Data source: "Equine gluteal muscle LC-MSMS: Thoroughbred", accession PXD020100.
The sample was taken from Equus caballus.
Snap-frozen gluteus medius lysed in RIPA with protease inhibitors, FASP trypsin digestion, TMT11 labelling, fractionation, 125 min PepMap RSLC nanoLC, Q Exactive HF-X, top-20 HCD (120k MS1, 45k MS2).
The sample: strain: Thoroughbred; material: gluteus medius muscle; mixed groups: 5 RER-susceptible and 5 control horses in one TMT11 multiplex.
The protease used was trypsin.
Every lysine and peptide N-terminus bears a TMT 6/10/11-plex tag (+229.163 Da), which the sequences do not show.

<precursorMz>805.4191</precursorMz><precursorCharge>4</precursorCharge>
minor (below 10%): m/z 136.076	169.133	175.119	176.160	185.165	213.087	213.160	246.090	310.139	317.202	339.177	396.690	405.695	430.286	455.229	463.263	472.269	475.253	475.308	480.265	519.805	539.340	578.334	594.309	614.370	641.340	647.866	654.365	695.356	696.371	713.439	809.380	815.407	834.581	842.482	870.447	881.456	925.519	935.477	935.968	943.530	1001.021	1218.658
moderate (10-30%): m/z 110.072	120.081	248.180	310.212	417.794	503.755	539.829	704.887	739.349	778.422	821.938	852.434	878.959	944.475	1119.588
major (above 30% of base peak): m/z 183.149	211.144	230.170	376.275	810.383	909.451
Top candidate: SYNTDVPLVLMNSFNTDEDTKK (prob. 0.99)
Theoretical neutral mass: 3217.6785 Da
Bonds covered: 18 of 21
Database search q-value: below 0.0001
Source protein: UTP--glucose-1-phosphate uridylyltransferase (UGP2, A0A9L0SRU3)
Measured neutral mass: 3217.647 Da
Matched peaks: {"376.275": "y1", "834.581": "y3", "417.794": "y3^2", "475.308": "y4^2", "539.829": "y5^2", "647.866": "y7^2", "704.887": "y8^2", "778.422": "y9^2", "821.938": "y10^2", "878.959": "y11^2", "944.475": "y12^2", "1001.021": "y13^2", "317.202": "b1", "480.265": "b2", "594.309": "b3", "695.356": "b4", "810.383": "b5", "909.451": "b6", "1119.588": "b8", "1218.658": "b9", "696.371": "y8-17^2", "870.447": "y11-17^2", "935.477": "y12-18^2", "935.968": "y12-17^2", "881.456": "a6", "183.149": "int(PL-28)", "185.165": "int(LV-28)", "211.144": "int(PL)", "213.160": "int(LV)", "246.090": "int(MN)", "310.212": "int(VPL)", "120.081": "immonium F", "136.076": "immonium Y", "230.170": "tag ion"}